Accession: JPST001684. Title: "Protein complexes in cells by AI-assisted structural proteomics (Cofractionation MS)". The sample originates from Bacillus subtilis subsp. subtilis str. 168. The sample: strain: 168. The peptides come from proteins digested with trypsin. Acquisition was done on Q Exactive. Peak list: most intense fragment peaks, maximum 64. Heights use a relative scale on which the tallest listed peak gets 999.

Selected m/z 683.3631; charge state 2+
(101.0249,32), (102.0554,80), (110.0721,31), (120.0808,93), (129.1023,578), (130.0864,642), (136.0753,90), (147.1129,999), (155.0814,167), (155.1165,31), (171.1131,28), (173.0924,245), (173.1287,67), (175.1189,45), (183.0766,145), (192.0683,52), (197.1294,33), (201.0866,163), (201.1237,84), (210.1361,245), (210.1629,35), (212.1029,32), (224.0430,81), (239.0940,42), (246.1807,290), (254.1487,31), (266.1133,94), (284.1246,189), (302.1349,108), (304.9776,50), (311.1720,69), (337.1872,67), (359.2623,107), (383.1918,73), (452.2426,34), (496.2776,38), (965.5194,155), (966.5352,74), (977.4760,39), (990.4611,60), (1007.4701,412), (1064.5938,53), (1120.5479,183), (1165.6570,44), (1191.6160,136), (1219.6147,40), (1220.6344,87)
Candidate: EATVLELNDLVK + a sodium ion in place of a proton (+21.982 Da) (site open) - fairly confident, 90%
Protein: Large ribosomal subunit protein bL12 (rplL, P02394)
Organism: Bacillus subtilis
Observed mass: 1364.712 Da
Annotation: 102.06 [a1] | 129.10 [y1-H2O] | 130.09 [y1-NH3] | 147.11 [y1] | 173.09 [a2] | 173.13 [int TV-CO] | 183.08 [b2-H2O] | 201.09 [b2] | 201.12 [int TV] | 246.18 [y2] | 284.12 [b3-H2O] | 302.13 [b3] | 359.26 [y3] | 383.19 [b4-H2O] | 496.28 [y4] | 965.52 [y8] | 1007.47 [b9] | 1064.59 [y9] | 1120.55 [b10] | 1165.66 [y10] | 1191.62 [a11] | 1219.61 [b11]